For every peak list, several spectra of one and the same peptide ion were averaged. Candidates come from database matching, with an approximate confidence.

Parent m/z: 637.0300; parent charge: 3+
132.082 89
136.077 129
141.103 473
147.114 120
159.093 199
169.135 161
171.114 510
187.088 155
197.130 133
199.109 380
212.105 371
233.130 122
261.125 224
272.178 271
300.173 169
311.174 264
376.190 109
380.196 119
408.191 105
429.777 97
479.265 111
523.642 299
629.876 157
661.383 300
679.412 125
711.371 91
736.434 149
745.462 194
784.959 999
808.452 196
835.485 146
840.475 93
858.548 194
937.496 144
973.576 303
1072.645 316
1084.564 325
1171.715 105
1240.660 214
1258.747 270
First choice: (carb)-VPTPNVSVVDLTVRLEK
Conf.: 99%
Elemental formula: C84H145N23O27
Protein: Glyceraldehyde-3-phosphate dehydrogenase A (gapA, P0A9B2)
Organism: Escherichia coli
Order taken from the database: V1-P2, T12-E16
Marked peaks: 147.114 [y1]; 311.174 [PNV internal]; 429.777 [y7^2]; 523.642 [y14^3]; 629.876 [y11^2]; 679.412 [y12^2]; 736.434 [y13^2]; 745.462 [y6]; 784.959 [y14^2]; 835.485 [y15^2]; 858.548 [y7]; 973.576 [y8]; 1072.645 [y9]; 1171.715 [y10]; 1258.747 [y11]

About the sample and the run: Organism(s): Escherichia coli. Which fragmentation method? HCD.